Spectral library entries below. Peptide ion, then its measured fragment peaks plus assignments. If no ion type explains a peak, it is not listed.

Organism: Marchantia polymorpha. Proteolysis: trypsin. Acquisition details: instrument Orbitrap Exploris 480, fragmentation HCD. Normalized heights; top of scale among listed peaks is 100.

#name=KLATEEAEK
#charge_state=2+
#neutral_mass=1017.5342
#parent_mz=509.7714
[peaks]
- 129.102 100 y1-H2O+
- 130.086 9 y1-NH3+
- 147.113 24 y1+
- 224.175 10 b2-H2O+
- 258.144 11 y2-H2O+
- 276.154 12 y2+
- 347.191 11 y3+
- 431.177 6 int(ATEE)
- 476.233 8 y4+
- 605.277 11 y5+
- 706.322 17 y6+
- 759.352 8 y7-H2O+
- 777.362 71 y7+
- 872.433 9 b8+
- 890.443 48 y8+
//
Estimated confidence: 99%